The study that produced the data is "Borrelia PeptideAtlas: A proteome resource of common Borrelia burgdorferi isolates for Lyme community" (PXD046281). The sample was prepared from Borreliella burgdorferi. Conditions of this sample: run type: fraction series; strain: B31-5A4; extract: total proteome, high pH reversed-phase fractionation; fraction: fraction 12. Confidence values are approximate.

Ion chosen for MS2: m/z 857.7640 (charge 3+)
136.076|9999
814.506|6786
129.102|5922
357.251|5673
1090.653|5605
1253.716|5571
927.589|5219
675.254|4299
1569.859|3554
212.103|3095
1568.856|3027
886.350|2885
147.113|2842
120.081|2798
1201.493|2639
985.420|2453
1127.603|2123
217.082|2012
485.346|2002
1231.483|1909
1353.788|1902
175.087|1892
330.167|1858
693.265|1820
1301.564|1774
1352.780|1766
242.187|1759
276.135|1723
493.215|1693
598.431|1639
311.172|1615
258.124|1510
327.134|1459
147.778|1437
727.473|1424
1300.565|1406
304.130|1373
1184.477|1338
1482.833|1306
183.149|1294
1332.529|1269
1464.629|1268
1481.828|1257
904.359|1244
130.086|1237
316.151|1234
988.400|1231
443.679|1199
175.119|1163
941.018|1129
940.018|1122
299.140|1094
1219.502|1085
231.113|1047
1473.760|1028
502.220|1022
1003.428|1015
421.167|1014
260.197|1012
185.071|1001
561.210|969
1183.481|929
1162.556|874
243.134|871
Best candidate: [+42.0106]-W[+15.9949]TGW[+15.9949]SPNVSEVYYLSELKPIK at M+1
Confidence: likely
Lower-ranked matches: [+42.0106]-W[+15.9949]TGW[+15.9949]SPN[+0.9840]VSEVYYLSELKPIK [unlikely]
Deamidation and a 13C precursor both add about 1 Da.
Assignments for the leading candidate: 129.10 -> y1-H2O | 130.09 -> y1-NH3 | 136.08 -> Imm-Y | 147.11 -> y1 | 212.10 -> PN internal | 217.08 -> SE internal | 242.19 -> y2-H2O | 243.13 -> EL internal | 260.20 -> y2 | 299.14 -> SPN internal | 311.17 -> PNV internal | 316.15 -> VSE internal | 327.13 -> YY internal | 330.17 -> LSE internal | 357.25 -> y3 | 485.35 -> y4 | 598.43 -> y5 | 727.47 -> y6 | 814.51 -> y7 | 927.59 -> y8 | 940.02 -> y16^2 | 1090.65 -> y9 | 1253.72 -> y10 | 1352.78 -> y11 | 1353.79 -> y11 M+1 | 1481.83 -> y12 | 1482.83 -> y12 M+1 | 1568.86 -> y13 | 1569.86 -> y13 M+1